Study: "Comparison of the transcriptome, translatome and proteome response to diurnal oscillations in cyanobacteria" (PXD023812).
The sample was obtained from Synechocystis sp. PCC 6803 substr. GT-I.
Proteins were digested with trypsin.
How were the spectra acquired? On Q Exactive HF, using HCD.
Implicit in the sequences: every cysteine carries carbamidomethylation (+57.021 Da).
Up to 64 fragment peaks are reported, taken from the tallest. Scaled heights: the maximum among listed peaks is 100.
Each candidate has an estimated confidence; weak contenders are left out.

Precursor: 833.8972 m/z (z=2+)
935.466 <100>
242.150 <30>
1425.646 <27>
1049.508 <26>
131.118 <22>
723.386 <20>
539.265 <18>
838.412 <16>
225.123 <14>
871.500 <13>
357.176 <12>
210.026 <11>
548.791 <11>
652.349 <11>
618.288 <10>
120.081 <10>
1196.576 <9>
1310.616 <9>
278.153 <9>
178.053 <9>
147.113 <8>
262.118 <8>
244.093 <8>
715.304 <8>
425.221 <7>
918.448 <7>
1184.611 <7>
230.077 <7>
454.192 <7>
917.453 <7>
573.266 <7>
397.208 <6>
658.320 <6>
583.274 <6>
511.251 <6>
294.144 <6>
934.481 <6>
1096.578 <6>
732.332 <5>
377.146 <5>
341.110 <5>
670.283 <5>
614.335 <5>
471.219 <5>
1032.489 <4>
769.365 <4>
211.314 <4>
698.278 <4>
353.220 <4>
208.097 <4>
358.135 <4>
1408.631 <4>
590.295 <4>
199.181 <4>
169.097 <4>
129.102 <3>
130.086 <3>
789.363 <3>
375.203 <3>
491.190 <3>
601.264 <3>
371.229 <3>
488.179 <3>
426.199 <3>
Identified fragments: y1 (147.113) | y2 (278.153) | y3 (425.221) | y4 (539.265) | y5 (652.349) | y6 (723.386) | y7 (838.412) | y8 (935.466) | y9 (1049.508) | y10 (1196.576) | y11 (1310.616) | y12 (1425.646) | b2 (242.150) | b3 (357.176) | b4 (471.219) | b5 (618.288) | b6 (732.332) | y1-H2O (129.102) | y1-NH3 (130.086) | y9-NH3 (1032.489) | y12-NH3 (1408.631) | b2-NH3 (225.123) | b4-NH3 (454.192) | b5-NH3 (601.264) | b6-NH3 (715.304) | a5 (590.295) | internal DN (230.077) | internal QD (244.093) | internal NF (262.118) | internal QDN (358.135) | internal INF (375.203) | internal DNF (377.146) | internal PN(deam)AI (397.208) | internal DNFN (491.190) | internal PN(deam)AIN (511.251) | internal PN(deam)AINF (658.320) | immonium F (120.081)
Sequence: LQDNFNPN(deam)AINFMK
Posterior probability: 99%
Mods: deamidation on N8
Elemental formula: C74H111N19O23S
Monoisotopic mass: 1665.7821 Da
Intensity explained: 72%
Backbone bonds with an ion: 12 of 13
Source protein: Probable glycogen synthase 2 (glgA2, P72623)
Residues: 196-209
Organism: Synechocystis sp.
Stretches of unproven order: L1-Q2